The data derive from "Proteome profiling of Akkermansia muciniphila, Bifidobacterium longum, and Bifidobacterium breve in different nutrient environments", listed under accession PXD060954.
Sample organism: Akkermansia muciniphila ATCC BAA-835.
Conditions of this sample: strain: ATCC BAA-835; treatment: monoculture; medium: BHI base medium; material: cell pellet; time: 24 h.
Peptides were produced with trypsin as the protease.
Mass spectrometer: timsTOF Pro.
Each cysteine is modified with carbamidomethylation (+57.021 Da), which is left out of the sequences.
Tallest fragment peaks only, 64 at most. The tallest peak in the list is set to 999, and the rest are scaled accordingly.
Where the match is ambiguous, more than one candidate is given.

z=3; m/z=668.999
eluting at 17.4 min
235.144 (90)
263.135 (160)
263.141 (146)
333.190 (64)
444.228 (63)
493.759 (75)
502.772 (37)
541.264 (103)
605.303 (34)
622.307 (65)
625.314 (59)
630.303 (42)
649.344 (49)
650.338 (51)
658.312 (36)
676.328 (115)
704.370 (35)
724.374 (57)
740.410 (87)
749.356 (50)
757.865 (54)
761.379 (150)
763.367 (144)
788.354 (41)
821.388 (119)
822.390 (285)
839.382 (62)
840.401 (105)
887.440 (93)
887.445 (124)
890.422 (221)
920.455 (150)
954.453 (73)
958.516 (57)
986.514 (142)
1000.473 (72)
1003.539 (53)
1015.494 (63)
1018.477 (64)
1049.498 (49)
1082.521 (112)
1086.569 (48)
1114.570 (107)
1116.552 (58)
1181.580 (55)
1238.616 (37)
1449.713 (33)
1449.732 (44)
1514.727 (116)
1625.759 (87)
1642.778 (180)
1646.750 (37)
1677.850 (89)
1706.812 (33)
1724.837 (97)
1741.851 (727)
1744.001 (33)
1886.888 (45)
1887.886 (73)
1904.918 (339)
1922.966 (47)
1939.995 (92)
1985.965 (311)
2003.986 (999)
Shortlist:
#1 VYVQHLM[+15.9949]VQEGEELWK via the M+1 peak (firm, 99%)
Modified residues: oxidation on M7
Chemical formula: C91H138N22O27S
Theoretical neutral mass: 2002.9822 Da
Bond coverage: 11 of 15
Source protein: assimilatory sulfite reductase (NADPH) (Amuc_0631, B2UPJ1)
Position in protein: 303-318
Species: Akkermansia muciniphila
Observed mass: 2003.975 Da (M+1 peak)
Explained peaks:
333.190	y2
704.370	y5
761.379	y6
890.422	y7
1018.477	y8
1514.727	y12
757.865	y12^2
1642.778	y13
1741.851	y14
1904.918	y15
263.141	b2
740.410	b6
887.445	b7
444.228	b7^2
986.514	b8
493.759	b8^2
1114.570	b9
622.307	b10^2
1000.473	y8-18
749.356	y12-17^2
1625.759	y13-17
1677.850	y14-64
1724.837	y14-17
1886.888	y15-18
1887.886	y15-17
920.455	b15-18^2
235.144	a2
958.516	a8
1086.569	a9
2003.986	prec